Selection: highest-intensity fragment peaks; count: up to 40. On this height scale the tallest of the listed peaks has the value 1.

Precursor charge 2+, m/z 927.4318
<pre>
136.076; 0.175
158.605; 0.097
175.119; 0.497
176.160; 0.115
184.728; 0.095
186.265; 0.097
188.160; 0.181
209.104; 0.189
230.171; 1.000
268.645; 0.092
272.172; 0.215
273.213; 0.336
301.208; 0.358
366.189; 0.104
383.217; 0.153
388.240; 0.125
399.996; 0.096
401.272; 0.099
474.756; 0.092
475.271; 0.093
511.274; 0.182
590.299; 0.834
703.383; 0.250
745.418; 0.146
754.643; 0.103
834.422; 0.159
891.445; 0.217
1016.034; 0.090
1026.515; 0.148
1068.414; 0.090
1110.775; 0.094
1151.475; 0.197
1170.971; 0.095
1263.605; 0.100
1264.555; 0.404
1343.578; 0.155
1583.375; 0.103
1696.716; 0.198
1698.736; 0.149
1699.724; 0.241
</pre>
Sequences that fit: {"[TMT6plex]-ASSDLMGYC[Carbamidomethyl]EQHAR": 0.99}
Modifications: a TMT 6/10/11-plex tag on the N-terminus and carbamidomethylation on C9; Calculated mass: 1852.8399 Da; Matched intensity: 66%; Backbone bonds with an ion: 10 of 13; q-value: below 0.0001; Protein match: Guanine nucleotide-binding protein G(I)/G(S)/G(O) subunit gamma-7 (Gng7, Q61016); Location: 31-44; Protein's organism: Mus musculus; Measured neutral mass: 1852.849 Da; Residues whose order the peaks leave open: Y8-E10, H12-A13
Peak annotations:
imm. Y	136.076
y1	175.119
int. HA	209.104
whole tag	230.171
a1	273.213
b1	301.208
y3-NH3	366.189
y3	383.217
b2	388.240
b3	475.271
y4	511.274
b4	590.299
b5	703.383
b6	834.422
b7	891.445
y9	1151.475
y10	1264.555
b10	1343.578

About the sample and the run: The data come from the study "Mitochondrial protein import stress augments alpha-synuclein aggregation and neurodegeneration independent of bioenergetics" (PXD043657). Sample from Mus musculus. Sample conditions: material: spinal cord, Triton X-100 insoluble fraction; extract: 0.5% Triton X-100 insoluble fraction. Cleaved with trypsin. Spectrometer: Orbitrap Fusion Lumos.